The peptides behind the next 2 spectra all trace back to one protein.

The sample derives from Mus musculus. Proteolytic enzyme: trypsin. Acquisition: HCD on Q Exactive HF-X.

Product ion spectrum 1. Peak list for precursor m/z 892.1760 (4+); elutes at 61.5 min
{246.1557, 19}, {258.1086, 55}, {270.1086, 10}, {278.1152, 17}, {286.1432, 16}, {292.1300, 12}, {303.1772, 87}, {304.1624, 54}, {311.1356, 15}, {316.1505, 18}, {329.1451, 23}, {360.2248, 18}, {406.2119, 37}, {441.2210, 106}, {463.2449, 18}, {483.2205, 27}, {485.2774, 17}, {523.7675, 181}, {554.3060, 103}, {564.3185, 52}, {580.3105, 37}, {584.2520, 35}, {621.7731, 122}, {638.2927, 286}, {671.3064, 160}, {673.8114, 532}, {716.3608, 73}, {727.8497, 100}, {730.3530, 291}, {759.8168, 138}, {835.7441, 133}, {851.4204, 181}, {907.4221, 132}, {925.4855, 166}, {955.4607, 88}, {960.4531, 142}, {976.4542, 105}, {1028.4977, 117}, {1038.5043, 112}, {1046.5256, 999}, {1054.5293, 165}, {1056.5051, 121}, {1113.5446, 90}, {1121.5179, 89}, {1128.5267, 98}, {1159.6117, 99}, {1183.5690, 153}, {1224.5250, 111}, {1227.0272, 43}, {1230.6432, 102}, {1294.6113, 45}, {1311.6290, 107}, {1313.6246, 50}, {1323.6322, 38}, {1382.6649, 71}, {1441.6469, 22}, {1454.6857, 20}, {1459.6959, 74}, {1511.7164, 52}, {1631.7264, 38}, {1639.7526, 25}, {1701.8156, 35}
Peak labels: [(851.4204, "y23^3"), (925.4855, "y8"), (1054.5293, "y9"), (671.3064, "b11^2"), (1183.5690, "y10"), (907.4221, "b16^2"), (621.7731, "b10^2"), (1056.5051, "y19^2"), (1224.5250, "b10-H2O"), (1311.6290, "y11"), (441.2210, "y3"), (554.3060, "y4"), (727.8497, "b12^2"), (955.4607, "b17-NH3^2"), (1382.6649, "y12"), (304.1624, "y2"), (1511.7164, "y13"), (1294.6113, "y11-NH3"), (1639.7526, "y14"), (329.1451, "internal-QEA"), (1441.6469, "b26-NH3^2"), (1454.6857, "b12"), (463.2449, "y8^2"), (311.1356, "internal-QEA-H2O"), (292.1300, "b3")]
Match: GFSWENRHNNVLSGQSLQEAQEEGNSILHER
How sure: firm, 99%

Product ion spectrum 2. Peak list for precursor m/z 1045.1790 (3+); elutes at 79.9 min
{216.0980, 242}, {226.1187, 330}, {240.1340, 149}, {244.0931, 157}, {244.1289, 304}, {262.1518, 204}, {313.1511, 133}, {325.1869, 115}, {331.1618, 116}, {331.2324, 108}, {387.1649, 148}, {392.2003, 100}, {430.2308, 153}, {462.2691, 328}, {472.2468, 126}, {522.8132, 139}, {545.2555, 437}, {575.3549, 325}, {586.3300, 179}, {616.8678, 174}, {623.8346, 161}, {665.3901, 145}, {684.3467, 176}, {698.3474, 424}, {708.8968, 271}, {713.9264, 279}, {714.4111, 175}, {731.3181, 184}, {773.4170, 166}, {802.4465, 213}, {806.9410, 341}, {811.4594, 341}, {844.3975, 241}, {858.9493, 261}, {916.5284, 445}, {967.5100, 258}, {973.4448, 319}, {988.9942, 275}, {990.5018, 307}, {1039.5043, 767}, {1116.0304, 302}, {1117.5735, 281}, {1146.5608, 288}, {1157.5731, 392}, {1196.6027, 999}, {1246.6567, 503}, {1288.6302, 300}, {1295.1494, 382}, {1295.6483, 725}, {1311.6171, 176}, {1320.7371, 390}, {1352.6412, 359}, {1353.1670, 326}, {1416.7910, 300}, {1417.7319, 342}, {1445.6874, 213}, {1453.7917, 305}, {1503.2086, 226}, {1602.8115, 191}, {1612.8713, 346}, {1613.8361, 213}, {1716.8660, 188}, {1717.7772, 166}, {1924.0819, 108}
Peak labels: [(1039.5043, "precursor-NH3^3"), (1295.6483, "y24^2 13C"), (1246.6567, "y11"), (916.5284, "y8"), (545.2555, "b5"), (1157.5731, "b11"), (1295.1494, "y24^2"), (1352.6412, "y25^2"), (226.1187, "b2-H2O"), (462.2691, "y4"), (575.3549, "y5"), (973.4448, "b9"), (244.1289, "b2"), (1288.6302, "b12"), (1416.7910, "y13"), (988.9942, "y18^2"), (708.8968, "y13^2"), (858.9493, "y16^2"), (216.0980, "internal-EN-CO"), (844.3975, "b8"), (1503.2086, "y28^2"), (1445.6874, "y27^2"), (262.1518, "y2"), (1716.8660, "y16"), (731.3181, "b7"), (1717.7772, "b16"), (773.4170, "y14^2"), (623.8346, "y11^2"), (244.0931, "internal-EN"), (430.2308, "b4"), (522.8132, "y9^2"), (313.1511, "b3-H2O"), (331.1618, "b3")]
Match: KDSVDGELEALMENGEGLSDKNQVLSLSR
How sure: firm, 99%

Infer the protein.
Histone-lysine N-methyltransferase SETD2 (Setd2, E9Q5F9).